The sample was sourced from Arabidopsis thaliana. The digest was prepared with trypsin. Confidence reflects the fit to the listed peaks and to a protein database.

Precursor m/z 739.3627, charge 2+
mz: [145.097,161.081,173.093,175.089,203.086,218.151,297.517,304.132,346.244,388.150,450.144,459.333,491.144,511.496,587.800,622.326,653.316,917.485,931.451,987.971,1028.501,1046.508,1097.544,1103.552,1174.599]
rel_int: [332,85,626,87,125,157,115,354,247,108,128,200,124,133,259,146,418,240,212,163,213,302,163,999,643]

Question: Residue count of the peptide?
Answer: Residue count: 14.

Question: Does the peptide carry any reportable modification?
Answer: The answer is no.

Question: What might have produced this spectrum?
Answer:
1. TAMAGEDVEDIKAK - 0.99

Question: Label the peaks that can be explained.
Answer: [(145.10, "a2"), (173.09, "b2"), (175.09, "int. AM-CO"), (203.09, "int. AM"), (218.15, "y2"), (304.13, "b3"), (346.24, "y3"), (459.33, "y4"), (587.80, "y11 2+"), (653.32, "y12 2+"), (917.49, "y8"), (1103.55, "y10"), (1174.60, "y11")]

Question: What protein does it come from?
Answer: Heat shock 70 kDa protein 9, mitochondrial (HSP70-9, Q8GUM2), residues 618 to 631; it is shared, with other genes numbering 1.

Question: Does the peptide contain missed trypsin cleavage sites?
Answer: Cleavage was missed after K12, for a total of 1.

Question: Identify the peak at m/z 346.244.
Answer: The peak at m/z 346.244 comes from y3, that is, the last 3 residues (KAK), charge 1+.